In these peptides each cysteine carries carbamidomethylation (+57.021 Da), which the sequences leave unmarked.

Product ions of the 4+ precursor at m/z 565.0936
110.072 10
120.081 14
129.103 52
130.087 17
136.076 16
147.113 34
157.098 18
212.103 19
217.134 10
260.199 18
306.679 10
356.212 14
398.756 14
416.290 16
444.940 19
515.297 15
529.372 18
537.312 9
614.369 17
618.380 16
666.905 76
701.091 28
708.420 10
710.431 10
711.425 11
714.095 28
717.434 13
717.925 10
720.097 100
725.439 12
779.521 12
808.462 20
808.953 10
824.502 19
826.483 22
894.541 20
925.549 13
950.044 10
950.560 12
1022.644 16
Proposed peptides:
1) VGTTRVPLTPNVKDHILGVIK, 99%
Calculated mass: 2256.3318 Da; Precursor error: +6.0 ppm; Explained intensity: 78%; Bonds covered: 17 of 20; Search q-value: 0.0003; Protein match: Calcium-transporting ATPase (ATP2A1, A0ABM5GSL3); Taxon: Pogona vitticeps; Precursor neutral mass: 2256.345 Da; Order taken from the database: T3-R5, N11-V12
Fragment ions: 147.113 is y1+ +K | 260.199 is y2+ +I | 416.290 is y4+ +GV | 529.372 is y5+ +L | 779.521 is y7+ +HI | 894.541 is y8+ +D | 1022.644 is y9+ +K | 618.380 is y11++ +NV | 666.905 is y12++ +P | 444.940 is y12+++ | 717.434 is y13++ +T | 701.091 is y19+++ | 720.097 is y20+++ +G | 157.098 is b2+ +VG | 515.297 is b5+ +TTR | 614.369 is b6+ +V | 711.425 is b7+ +P | 356.212 is b7++ | 824.502 is b8+ +L | 925.549 is b9+ +T | 808.462 is b15++ | 950.044 is b18++ +ILG | 130.087 is y1-NH3+ | 708.420 is y13-H2O++ | 129.103 is a2+ | 212.103 is PN internal | 110.072 is H immonium

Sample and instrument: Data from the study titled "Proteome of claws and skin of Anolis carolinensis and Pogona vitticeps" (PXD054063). Organisms in this study: Anolis carolinensis and Pogona vitticeps. Conditions of this sample: material: back skin. The digestion used trypsin. Fragment spectra were generated by HCD and measured on Orbitrap Exploris 480.